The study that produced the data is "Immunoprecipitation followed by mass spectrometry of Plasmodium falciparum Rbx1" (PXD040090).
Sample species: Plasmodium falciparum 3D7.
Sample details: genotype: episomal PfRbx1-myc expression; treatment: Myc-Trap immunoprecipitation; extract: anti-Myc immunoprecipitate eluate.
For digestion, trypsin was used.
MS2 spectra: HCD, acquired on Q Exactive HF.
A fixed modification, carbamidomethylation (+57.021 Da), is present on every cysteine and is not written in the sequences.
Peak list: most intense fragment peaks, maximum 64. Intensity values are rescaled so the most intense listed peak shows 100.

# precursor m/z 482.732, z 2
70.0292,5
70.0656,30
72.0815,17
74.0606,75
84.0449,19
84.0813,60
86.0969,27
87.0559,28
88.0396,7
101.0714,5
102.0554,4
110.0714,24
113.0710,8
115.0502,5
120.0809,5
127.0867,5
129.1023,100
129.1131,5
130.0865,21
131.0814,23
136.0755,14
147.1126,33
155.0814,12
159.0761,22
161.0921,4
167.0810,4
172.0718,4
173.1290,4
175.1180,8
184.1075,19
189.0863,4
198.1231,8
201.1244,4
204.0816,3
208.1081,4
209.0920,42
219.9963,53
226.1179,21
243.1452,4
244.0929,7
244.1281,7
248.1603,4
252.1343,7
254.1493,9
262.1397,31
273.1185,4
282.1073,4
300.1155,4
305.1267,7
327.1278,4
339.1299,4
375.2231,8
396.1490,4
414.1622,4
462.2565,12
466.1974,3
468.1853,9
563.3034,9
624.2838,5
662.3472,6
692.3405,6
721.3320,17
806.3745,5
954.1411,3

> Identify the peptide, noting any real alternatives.
TGNETSIDK
Chance of being right: 0.99

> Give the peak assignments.
74.0606 = a1, 84.0449 = imm. E-H2O, 84.0813 = imm. K-NH3, 86.0969 = imm. L/I, 87.0559 = imm. N, 88.0396 = imm. D, 102.0554 = imm. E, 129.1023 = y1-H2O, 130.0865 = y1-NH3, 131.0814 = a2, 147.1126 = y1, 159.0761 = b2, 244.1281 = y2-H2O, 262.1397 = y2, 273.1185 = b3, 375.2231 = y3, 462.2565 = y4, 563.3034 = y5, 692.3405 = y6

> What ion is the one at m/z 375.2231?
m/z 375.2231 is assigned as y3, that is, the last 3 residues (IDK), charge 1+.

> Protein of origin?
Coatomer subunit gamma (PF3D7_1145100, Q8IHR6), residues 465 to 473.